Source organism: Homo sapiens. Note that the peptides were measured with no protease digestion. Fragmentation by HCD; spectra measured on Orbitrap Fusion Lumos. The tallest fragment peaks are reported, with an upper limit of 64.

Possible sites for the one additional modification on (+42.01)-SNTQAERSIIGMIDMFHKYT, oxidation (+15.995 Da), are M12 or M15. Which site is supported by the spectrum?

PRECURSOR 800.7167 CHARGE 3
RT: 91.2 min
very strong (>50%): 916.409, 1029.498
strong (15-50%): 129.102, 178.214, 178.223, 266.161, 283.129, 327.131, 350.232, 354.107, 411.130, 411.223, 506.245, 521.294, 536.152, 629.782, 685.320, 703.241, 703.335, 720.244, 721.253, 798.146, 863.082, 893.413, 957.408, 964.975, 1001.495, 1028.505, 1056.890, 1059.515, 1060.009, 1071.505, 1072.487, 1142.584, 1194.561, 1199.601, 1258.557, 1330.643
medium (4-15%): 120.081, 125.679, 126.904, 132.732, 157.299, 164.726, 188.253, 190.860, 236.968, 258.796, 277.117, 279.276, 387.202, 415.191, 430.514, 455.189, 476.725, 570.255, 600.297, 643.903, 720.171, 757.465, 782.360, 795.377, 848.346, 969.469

ion(s): y7 at 957.408 and b12 at 1330.643 | fits: M15 | does not fit: M12. The modification is on M15: (+42.01)-SNTQAERSIIGMIDM(+15.99)FHKYT.

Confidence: 99%
Assigned peaks: 1029.498 -> b9 | 916.409 -> b8 | 1258.557 -> y10 | 1199.601 -> b11 | 1330.643 -> b12 | 411.223 -> y3 | 957.408 -> y7 | 1060.009 -> b18++ M+1 | 1028.505 -> y17++ | 1001.495 -> a9 | 283.129 -> y2 | 1194.561 -> y10-CH4SO | 506.245 -> b9-H2O++ | 629.782 -> y10++ | 1059.515 -> b18++ | 893.413 -> y7-CH4SO | 327.131 -> b3-H2O | 1142.584 -> b10 | 455.189 -> b4-H2O | 415.191 -> b7++ | 600.297 -> b11++ | 120.081 -> imm(F)